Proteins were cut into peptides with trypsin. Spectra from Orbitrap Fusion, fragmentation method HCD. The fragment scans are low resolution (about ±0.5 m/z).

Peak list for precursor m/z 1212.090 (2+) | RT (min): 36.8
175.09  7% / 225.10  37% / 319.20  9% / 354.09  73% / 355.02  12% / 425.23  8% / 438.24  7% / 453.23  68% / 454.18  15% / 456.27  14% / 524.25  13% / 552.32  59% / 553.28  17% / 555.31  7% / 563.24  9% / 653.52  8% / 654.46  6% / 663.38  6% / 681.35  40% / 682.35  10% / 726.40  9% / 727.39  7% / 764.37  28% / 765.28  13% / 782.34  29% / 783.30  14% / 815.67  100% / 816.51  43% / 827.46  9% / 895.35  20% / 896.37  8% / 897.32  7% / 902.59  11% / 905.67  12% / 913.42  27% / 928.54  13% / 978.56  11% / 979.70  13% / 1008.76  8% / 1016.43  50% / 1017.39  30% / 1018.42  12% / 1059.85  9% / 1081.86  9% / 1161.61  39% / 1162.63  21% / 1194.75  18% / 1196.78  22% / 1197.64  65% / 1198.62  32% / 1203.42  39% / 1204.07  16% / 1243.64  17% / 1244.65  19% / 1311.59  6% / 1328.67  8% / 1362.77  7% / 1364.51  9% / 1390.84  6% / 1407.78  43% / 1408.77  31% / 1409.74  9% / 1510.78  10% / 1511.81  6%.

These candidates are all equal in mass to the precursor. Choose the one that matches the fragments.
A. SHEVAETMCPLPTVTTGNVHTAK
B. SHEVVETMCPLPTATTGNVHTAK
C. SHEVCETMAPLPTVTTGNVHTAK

(B)
How many b and y ions match? 12 for A, 17 for B and 10 for C.

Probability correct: 99%
Fragment ions:
  319.20 y(3)
  456.27 y(4)
  555.31 y(5)
  726.40 y(7)
  827.46 y(8)
  928.54 y(9)
  1197.64 y(12)
  1407.78 y(14)
  1510.78 y(15)
  225.10 b(2)
  354.09 b(3)
  453.23 b(4)
  552.32 b(5)
  681.35 b(6)
  782.34 b(7)
  913.42 b(8)
  1016.43 b(9)
  438.24 y(4)-H2O
  1390.84 y(14)-NH3
  663.38 b(6)-H2O
  764.37 b(7)-H2O
  895.35 b(8)-H2O
  425.23 a(4)
  524.25 a(5)
  1203.42 p-H2O 2+
  1204.07 p-NH3 2+
  355.02 b(3) isotope
  454.18 b(4) isotope
  553.28 b(5) isotope
  682.35 b(6) isotope
  765.28 b(7)-H2O isotope
  783.30 b(7) isotope
  896.37 b(8)-H2O isotope
  1017.39 b(9) isotope
  1198.62 y(12) isotope
  1408.77 y(14) isotope
  1511.81 y(15) isotope